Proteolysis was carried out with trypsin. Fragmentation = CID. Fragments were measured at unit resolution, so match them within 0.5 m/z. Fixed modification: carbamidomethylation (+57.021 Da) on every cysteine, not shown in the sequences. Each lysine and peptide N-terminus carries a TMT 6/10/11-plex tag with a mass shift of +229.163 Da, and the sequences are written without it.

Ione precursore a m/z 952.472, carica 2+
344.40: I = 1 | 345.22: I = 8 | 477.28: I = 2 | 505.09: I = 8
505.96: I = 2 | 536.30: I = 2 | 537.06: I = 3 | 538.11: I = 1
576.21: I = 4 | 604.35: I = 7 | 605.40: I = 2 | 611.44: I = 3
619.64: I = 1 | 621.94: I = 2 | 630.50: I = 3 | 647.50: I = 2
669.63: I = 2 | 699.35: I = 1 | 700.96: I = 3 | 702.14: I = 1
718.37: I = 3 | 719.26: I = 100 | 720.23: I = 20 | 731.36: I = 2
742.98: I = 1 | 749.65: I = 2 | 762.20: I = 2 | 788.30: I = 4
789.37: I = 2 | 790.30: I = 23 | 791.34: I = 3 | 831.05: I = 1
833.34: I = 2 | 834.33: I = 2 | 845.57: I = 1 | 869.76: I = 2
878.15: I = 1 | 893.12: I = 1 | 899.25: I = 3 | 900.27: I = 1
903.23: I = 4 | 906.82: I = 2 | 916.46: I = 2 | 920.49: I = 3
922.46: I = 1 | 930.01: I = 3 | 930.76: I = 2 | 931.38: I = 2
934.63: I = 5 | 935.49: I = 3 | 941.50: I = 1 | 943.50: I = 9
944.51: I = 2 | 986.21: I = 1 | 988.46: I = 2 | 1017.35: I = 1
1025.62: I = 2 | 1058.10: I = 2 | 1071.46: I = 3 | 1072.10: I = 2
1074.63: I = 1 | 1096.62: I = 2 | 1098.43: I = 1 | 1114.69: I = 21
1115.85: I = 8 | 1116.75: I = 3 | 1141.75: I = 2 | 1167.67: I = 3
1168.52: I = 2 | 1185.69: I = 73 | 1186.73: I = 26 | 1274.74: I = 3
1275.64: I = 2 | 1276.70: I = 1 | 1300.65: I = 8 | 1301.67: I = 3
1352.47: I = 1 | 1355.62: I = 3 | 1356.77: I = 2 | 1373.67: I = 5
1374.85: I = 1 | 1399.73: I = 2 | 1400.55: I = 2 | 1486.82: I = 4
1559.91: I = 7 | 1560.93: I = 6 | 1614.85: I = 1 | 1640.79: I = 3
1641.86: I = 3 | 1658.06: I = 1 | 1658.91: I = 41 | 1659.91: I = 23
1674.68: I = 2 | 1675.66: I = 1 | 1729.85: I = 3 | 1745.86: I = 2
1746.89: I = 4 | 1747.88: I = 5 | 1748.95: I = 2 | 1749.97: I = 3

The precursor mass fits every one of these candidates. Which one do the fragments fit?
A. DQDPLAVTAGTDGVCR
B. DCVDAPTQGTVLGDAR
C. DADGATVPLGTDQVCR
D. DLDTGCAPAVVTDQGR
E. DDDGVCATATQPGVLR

DCVDAPTQGTVLGDAR, labeled B. Number of matched b and y ions: 4 for A, 22 for B, 4 for C, 6 for D and 5 for E.

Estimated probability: 99%
Annotation: b1 = 345.22, b2 = 505.09, b2 isotope = 505.96, a3 = 576.21, b3 = 604.35, b3 isotope = 605.40, y6 = 630.50, b4 = 719.26, b4 isotope = 720.23, y8 = 788.30, y8 isotope = 789.37, b5 = 790.30, b5 isotope = 791.34, y9 = 916.46, precursor-H2O++ = 943.50, y11 = 1114.69, y11 isotope = 1115.85, y12-H2O = 1167.67, y12-H2O isotope = 1168.52, y12 = 1185.69, y12 isotope = 1186.73, b10 = 1274.74, b10 isotope = 1275.64, y13 = 1300.65, y13 isotope = 1301.67, b11-H2O = 1355.62, b11 = 1373.67, b11 isotope = 1374.85, y14 = 1399.73, y14 isotope = 1400.55, b12 = 1486.82, y15 = 1559.91, y15 isotope = 1560.93, b14-H2O = 1640.79, b14 = 1658.91, b14 isotope = 1659.91, b15 = 1729.85